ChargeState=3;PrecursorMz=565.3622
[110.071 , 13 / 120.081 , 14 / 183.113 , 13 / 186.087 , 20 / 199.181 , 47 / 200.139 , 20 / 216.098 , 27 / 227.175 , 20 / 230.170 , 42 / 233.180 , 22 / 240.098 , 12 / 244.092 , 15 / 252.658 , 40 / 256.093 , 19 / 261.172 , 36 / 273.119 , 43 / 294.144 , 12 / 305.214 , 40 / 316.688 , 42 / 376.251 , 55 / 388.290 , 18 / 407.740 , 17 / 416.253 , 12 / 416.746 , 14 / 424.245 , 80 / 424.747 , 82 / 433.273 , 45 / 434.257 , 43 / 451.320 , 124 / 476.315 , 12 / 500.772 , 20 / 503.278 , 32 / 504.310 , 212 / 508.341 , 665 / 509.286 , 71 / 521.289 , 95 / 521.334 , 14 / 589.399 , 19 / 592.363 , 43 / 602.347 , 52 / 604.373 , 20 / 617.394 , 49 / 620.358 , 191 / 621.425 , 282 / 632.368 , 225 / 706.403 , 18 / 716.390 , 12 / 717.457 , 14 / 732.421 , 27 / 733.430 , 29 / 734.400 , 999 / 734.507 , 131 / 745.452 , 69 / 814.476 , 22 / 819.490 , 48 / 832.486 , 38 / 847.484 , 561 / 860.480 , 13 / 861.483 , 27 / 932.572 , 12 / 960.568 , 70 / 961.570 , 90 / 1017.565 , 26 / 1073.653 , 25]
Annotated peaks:
451.320 y_1+ +K[TMTpro]
508.341 y_2+ +G
621.425 y_3+ +L
734.507 y_4+ +L
434.257 b_1+ +[TMTpro]-E
521.289 b_2+ +S
620.358 b_3+ +V
734.400 b_4+ +N
847.484 b_5+ +L
960.568 b_6+ +L
1073.653 b_7+ +L
503.278 b_2-H2O+
602.347 b_3-H2O+
716.390 b_4-H2O+
592.363 a_3+
706.403 a_4+
819.490 a_5+
932.572 a_6+
199.181 internal LL-CO
227.175 internal LL
305.214 intact tag
Potential peptides:
- [TMTpro]-ESVNLLLLGK[TMTpro] - 99%
Cleavages seen: 9 of 9 | Protein: Electron transfer flavoprotein subunit beta (ETFB, A0A9F2WDY6) | Residues: 117-126 | Neutral mass: 1693.065 Da

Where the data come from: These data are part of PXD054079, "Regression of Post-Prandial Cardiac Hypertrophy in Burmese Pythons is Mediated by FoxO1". The biological material was derived from Python bivittatus. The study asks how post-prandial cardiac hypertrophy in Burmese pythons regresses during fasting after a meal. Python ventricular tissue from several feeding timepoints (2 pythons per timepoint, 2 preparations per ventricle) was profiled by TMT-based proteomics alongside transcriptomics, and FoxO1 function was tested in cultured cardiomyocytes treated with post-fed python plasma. Sample conditions: material: heart ventricle tissue; mixed: pooled feeding timepoints (TMT multiplex). Enzymatic digestion was performed using trypsin. Source instrument: Q Exactive HF-X. The peak lists were processed by MaxQuant, which moves fragments of known charge to their 1+ m/z.